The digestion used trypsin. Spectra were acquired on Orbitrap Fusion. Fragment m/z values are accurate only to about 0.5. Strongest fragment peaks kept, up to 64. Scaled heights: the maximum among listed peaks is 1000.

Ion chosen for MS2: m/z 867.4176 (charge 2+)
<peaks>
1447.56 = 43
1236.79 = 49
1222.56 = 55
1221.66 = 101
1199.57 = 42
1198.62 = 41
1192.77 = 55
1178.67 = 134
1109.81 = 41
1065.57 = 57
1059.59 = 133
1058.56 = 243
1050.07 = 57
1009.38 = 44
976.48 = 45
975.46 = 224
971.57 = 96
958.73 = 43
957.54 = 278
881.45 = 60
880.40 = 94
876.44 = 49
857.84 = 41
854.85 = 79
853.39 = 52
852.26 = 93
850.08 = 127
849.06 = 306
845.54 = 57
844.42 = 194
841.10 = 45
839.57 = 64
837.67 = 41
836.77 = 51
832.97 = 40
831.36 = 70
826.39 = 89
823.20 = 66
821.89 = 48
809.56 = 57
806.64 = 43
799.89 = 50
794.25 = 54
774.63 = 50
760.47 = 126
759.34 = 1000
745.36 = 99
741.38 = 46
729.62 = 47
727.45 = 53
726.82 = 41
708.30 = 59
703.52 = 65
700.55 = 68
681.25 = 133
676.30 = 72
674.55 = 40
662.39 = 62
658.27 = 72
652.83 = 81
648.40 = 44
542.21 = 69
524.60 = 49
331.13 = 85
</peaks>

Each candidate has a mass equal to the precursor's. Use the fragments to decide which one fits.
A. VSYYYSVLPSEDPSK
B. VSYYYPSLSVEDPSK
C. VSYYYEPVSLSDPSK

The answer is A. Number of matched b and y ions: 9 for A, 6 for B and 5 for C.

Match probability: 99%
Peak labels:
331.13 y3
662.39 y6
759.34 y7
971.57 y9
1058.56 y10
1221.66 y11
676.30 b5
975.46 b8
741.38 y7-H2O
658.27 b5-H2O
745.36 b6-H2O
844.42 b7-H2O
957.54 b8-H2O
648.40 a5
760.47 y7+i
845.54 b7-H2O+i
958.73 b8-H2O+i
976.48 b8+i
1059.59 y10+i
1222.56 y11+i